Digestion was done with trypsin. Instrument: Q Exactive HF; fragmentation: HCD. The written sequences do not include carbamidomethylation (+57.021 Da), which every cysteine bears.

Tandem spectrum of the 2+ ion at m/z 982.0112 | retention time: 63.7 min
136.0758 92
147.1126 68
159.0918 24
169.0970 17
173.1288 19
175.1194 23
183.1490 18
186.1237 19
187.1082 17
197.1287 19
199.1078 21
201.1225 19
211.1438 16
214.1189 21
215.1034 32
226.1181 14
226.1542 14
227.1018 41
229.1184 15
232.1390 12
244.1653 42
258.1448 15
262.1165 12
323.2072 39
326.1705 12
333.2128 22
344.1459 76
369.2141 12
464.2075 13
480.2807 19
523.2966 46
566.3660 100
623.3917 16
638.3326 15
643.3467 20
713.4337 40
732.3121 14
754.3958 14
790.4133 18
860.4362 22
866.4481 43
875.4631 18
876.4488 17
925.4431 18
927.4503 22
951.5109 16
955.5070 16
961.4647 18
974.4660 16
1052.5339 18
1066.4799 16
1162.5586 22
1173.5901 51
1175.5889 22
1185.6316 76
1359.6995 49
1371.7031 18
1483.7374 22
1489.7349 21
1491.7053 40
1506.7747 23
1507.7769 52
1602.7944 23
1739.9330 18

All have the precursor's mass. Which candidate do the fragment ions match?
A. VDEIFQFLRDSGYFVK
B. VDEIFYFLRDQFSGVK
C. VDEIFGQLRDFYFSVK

Best fit: C

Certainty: 0.90
Peak assignments:
147.1126 → y1
333.2128 → y3
480.2807 → y4
643.3467 → y5
790.4133 → y6
1359.6995 → y11
1506.7747 → y12
215.1034 → b2
344.1459 → b3
1173.5901 → b10
1483.7374 → b12
1489.7349 → y12-NH3
866.4481 → y14-NH3 2+
187.1082 → a2
136.0758 → imm(Y)